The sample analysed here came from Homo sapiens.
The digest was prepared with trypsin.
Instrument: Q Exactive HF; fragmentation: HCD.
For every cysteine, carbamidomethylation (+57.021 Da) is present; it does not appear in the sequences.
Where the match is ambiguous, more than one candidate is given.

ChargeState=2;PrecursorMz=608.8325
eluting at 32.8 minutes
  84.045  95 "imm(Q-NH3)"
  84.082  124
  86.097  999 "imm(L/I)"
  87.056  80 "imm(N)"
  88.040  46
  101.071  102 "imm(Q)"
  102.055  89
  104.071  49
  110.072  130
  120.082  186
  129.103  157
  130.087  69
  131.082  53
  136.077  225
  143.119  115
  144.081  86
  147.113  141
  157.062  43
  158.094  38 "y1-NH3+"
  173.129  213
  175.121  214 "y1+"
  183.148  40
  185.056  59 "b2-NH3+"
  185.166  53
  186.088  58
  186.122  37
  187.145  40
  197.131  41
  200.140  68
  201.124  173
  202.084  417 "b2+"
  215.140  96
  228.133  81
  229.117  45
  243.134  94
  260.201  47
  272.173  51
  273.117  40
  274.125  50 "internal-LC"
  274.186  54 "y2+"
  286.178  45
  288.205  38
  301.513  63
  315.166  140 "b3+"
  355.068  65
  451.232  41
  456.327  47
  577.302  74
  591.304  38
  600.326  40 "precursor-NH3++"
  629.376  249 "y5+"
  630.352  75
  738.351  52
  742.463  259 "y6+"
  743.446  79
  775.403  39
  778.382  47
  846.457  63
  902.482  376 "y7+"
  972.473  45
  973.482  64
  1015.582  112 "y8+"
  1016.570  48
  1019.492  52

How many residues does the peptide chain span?
The peptide has 10 residues.

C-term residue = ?
Arginine, R.

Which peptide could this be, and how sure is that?
SNLCINQLVR
How sure: very high

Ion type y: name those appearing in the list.
y1, y2, y5, y6, y7 and y8.